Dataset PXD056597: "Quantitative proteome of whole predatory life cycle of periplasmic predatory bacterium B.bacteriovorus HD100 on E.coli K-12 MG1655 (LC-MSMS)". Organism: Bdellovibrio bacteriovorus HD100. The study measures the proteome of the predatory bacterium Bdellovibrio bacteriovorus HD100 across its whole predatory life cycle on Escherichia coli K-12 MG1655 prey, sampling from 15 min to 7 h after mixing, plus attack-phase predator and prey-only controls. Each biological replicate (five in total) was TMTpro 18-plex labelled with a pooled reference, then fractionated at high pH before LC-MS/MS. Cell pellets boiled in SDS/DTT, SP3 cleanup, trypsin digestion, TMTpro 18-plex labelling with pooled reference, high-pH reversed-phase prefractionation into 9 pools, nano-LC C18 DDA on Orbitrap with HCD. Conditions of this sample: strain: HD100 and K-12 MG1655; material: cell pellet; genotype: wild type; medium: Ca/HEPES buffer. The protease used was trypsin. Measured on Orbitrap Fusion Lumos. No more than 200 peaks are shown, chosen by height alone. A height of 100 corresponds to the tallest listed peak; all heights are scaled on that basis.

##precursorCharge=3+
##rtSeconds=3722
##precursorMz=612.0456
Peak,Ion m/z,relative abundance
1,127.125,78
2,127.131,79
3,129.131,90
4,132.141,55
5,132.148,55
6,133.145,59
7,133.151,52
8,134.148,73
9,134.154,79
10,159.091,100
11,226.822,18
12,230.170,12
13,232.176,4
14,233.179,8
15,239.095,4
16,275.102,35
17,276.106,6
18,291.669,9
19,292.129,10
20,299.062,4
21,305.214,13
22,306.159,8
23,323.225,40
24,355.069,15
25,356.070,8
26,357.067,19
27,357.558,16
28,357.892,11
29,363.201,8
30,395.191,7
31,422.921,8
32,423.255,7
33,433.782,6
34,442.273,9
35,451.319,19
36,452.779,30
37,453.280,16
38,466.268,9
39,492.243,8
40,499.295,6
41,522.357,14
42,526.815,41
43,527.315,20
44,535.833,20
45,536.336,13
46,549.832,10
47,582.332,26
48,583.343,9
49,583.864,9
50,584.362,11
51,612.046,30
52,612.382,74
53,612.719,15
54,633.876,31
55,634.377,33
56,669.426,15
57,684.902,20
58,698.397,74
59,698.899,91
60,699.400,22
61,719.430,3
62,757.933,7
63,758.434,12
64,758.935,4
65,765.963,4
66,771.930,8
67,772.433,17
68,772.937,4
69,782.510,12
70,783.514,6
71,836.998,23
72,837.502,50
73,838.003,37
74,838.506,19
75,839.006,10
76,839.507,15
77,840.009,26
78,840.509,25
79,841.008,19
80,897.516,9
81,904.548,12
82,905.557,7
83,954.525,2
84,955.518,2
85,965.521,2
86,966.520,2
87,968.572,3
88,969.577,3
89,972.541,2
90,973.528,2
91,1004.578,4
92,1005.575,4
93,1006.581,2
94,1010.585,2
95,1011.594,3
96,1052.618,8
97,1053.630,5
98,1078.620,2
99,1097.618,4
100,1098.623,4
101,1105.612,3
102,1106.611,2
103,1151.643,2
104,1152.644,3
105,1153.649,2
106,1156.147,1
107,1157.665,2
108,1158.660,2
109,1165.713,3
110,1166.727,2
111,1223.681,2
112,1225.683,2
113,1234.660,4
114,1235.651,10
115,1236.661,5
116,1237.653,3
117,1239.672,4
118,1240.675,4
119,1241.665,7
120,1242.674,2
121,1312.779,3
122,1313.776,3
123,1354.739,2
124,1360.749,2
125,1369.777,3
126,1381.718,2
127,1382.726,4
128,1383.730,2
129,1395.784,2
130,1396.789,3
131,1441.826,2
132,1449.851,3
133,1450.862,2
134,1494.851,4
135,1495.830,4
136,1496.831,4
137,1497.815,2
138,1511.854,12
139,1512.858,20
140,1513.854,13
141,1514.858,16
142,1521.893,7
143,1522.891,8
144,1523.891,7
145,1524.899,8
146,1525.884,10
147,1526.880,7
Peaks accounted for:
129.131,reporter
134.154,reporter
127.131,reporter
127.125,reporter
134.148,reporter
133.145,reporter
132.141,reporter
132.148,reporter
133.151,reporter
526.815,b(4)++
612.046,precursor+++
527.315,b(4)++ isotope
451.319,y(1)
669.426,y(3)
522.357,y(2)
305.214,cleaved tag
782.510,y(4)
1052.618,b(4)
783.514,y(4) isotope
433.782,b(2)++
1053.630,b(4) isotope
1097.618,y(7)
1098.623,y(7) isotope
1313.776,b(6) isotope
968.572,y(6)
1165.713,b(5)
1312.779,b(6)
969.577,y(6) isotope
Candidates, best first:
  [TMTpro]-K[TMTpro]EADIFAK[TMTpro], 90%
Elemental formula: C66[13C]21H143N13[15N]6O22
Precursor error: -1.7 ppm
Matched intensity: 37%
Cleavages seen: 6 of 7
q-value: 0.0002
Protein: Vitamin B12-dependent ribonucleotide reductase (nrdJ, Q6MNP6)
Protein's organism: Bdellovibrio bacteriovorus
Neutral mass: 1833.115 Da
Stretches of unproven order: A3-D4